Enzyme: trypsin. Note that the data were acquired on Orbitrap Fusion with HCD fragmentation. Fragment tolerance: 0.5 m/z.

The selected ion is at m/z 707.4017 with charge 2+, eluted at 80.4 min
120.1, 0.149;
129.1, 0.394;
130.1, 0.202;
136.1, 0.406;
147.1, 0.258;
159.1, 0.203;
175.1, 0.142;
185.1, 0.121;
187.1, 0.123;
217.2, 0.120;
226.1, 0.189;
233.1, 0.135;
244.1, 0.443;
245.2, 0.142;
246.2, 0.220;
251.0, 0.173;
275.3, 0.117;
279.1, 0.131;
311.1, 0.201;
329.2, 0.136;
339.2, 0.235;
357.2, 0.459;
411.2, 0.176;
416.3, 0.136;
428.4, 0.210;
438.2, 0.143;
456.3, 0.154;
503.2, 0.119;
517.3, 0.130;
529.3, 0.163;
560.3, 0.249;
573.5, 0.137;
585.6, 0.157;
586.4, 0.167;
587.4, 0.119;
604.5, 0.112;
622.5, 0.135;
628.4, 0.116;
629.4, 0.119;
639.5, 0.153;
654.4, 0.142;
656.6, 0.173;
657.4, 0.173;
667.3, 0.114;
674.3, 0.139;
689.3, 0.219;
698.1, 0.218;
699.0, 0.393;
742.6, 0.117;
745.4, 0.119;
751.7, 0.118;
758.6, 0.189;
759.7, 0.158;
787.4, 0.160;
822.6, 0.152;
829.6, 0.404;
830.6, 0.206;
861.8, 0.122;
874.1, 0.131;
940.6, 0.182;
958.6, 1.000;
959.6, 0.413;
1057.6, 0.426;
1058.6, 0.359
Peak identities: y1 +K at 147.1, y2 +K at 275.3, y4 +EL at 517.3, y6 +LQ at 758.6, y7 +A at 829.6, y8 +E at 958.6, y9 +V at 1057.6, b2 +EN at 244.1, b3 +L at 357.2, b4 +V at 456.3, y1-H2O at 129.1, y8-H2O at 940.6, b2-H2O at 226.1, b3-H2O at 339.2, b4-H2O at 438.2, a3 at 329.2, y5-NH3 or a6 at 628.4, y7+i at 830.6, y8+i at 959.6, y9+i at 1058.6
Candidate: ENLVEALQELKK
Estimated probability: 0.99
Competing matches: none in contention
Elemental formula: C62H108N16O21; Theoretical neutral mass: 1412.7875 Da; Error: +1.0 ppm; Intensity explained: 45%; Protein match: Transcription elongation factor A N-terminal and central domain-containing protein 2 (TCEANC2, Q96MN5); Position in protein: 57-68; Neutral mass: 1412.789 Da